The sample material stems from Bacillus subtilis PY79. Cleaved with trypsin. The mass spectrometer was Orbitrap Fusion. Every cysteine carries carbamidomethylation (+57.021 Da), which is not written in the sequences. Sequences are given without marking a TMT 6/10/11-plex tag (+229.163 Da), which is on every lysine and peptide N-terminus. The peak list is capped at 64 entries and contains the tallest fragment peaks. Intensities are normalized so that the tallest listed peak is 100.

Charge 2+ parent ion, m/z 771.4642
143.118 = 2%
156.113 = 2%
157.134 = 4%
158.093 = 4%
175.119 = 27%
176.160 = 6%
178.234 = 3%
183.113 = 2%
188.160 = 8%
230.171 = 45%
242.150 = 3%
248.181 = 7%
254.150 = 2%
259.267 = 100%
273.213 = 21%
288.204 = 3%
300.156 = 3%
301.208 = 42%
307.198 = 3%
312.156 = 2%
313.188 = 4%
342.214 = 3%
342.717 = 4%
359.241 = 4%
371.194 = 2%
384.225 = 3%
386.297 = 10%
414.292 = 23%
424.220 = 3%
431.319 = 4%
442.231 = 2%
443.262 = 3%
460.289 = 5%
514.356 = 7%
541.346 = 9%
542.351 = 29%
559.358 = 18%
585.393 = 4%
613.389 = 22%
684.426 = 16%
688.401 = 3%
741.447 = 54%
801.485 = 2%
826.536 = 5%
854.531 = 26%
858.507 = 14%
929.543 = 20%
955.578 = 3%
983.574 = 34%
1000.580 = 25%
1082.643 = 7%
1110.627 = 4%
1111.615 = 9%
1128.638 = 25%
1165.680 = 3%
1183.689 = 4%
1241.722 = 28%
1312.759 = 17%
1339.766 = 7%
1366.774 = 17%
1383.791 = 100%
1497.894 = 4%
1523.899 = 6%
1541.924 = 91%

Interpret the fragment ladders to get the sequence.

With a charge of 2+, the precursor at m/z 771.4642 amounts to 1540.914 Da as a neutral molecule.

y ladder, read from the C-terminal end, beginning with water plus a proton (19.018):
y1 175.119: +156.101 = R
y2 288.204: +113.085 = L/I
y3 359.241: +71.037 = A
y4 460.289: +101.048 = T
y5 559.358: +99.069 = V
y6 688.401: +129.043 = E
y7 801.485: +113.084 = L/I
y8 858.507: +57.022 = G
y9 929.543: +71.036 = A
y10 1000.580: +71.037 = A
y11 1128.638: +128.058 = Q
y12 1241.722: +113.084 = L/I
From the last y ion to the intact peptide (MH+): 300.20 = A with the terminal +229.16

The b series goes from the N-terminus, and its starting value is a proton (1.007):
b1 301.208: +300.201 = A with the terminal +229.16
b2 414.292: +113.084 = L/I
b3 542.351: +128.059 = Q
b4 613.389: +71.038 = A
b5 684.426: +71.037 = A
b6 741.447: +57.021 = G
b7 854.531: +113.084 = L/I
b8 983.574: +129.043 = E
b9 1082.643: +99.069 = V
b10 1183.689: +101.046 = T
Going from the last b ion to the whole peptide (MH+ minus water): 340.22 = an unread stretch

The match is the peptide ALQAAGLEVTAIR. Its calculated mass is 1540.914 Da. The masses do not tell L from I, so that choice is not read from the ladders.

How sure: 0.99
Peak labels:
y1-NH3 158.09
y1 175.12
tag ion 230.17
internal LQ 242.15
a1 273.21
y2 288.20
internal GLE 300.16
b1 301.21
internal LQA 313.19
y3-NH3 342.21
y3 359.24
internal AGLE 371.19
internal LQAA 384.23
a2 386.30
b2 414.29
y4-NH3 443.26
y4 460.29
a3 514.36
y5-H2O 541.35
b3 542.35
y5 559.36
a4 585.39
b4 613.39
b5 684.43
y6 688.40
b6 741.45
y7 801.49
a7 826.54
b7 854.53
y8 858.51
y9 929.54
a8 955.58
b8 983.57
y10 1000.58
b9 1082.64
y11-H2O 1110.63
y11-NH3 1111.62
y11 1128.64
b10-H2O 1165.68
b10 1183.69
y12 1241.72
precursor 1541.92